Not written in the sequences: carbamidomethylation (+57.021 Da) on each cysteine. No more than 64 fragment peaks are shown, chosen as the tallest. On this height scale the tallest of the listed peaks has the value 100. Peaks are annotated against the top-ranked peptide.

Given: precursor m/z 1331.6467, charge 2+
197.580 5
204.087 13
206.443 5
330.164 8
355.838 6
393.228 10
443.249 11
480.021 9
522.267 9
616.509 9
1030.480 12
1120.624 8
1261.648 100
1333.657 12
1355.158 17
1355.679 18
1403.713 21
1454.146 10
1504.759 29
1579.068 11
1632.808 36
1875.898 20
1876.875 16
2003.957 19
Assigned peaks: 393.228: y3, 522.267: y4, 1261.648: y11, 1403.713: y13, 1504.759: y14, 1632.808: y16, 1875.898: y18, 2003.957: y20, 443.249: b4, 1030.480: b10, 330.164: internal SLE
Call: LSLESEGANEGATAAPELSALEEAFR [probable, 90%]
Chemical formula: C113H180N30O44; Error: +0.7 ppm; Matched intensity: 66%; Bonds covered: 9 of 25; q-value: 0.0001; Protein match: Tubulin polymerization-promoting protein (Tppp, Q7TQD2); Residues: 30-55; Taxon: Mus musculus; Measured neutral mass: 2661.279 Da; Residues whose order the peaks leave open: L1-E4, S5-E6, G7-A8, N9-E10, G11-A12, P16-E22, A24-R26

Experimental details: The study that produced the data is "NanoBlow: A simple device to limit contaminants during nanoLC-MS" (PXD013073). The sample originates from Mus musculus. Sample conditions: material: brain tryptic digest; dose: 100 ng peptide injected. Peptides were produced with trypsin as the protease. Data were collected with HCD fragmentation on Q Exactive.